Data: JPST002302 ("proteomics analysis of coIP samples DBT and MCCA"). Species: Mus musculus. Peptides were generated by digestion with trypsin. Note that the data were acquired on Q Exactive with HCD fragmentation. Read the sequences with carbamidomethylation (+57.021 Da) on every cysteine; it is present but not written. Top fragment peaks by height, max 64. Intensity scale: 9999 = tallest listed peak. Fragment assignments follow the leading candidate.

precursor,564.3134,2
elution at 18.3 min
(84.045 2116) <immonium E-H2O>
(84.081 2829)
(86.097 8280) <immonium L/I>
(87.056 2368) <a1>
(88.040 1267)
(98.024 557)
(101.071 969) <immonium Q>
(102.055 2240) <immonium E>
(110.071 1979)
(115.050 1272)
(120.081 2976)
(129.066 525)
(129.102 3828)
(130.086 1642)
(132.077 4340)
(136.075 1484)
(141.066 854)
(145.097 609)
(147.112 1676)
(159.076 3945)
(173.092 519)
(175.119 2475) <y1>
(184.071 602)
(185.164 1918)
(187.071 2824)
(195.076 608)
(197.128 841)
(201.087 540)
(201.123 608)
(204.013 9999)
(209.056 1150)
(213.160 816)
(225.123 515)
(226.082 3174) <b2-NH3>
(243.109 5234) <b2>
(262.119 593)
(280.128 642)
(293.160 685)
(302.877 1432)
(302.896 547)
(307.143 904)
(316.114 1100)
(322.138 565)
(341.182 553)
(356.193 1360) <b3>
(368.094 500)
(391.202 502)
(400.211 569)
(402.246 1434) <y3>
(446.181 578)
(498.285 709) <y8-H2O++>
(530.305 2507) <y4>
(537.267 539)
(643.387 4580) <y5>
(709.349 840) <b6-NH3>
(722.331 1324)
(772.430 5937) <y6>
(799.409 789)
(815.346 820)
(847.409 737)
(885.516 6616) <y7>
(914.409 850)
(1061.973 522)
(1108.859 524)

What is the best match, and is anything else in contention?
NQLEIQNLR
Posterior probability: 99%

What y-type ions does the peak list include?
y1, y3, y4, y5, y6 and y7.

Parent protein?
Pyruvate dehydrogenase phosphatase regulatory subunit, mitochondrial (Pdpr, Q7TSQ8), residues 317 to 325.

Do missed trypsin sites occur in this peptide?
It has none.

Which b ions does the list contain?
b2 and b3.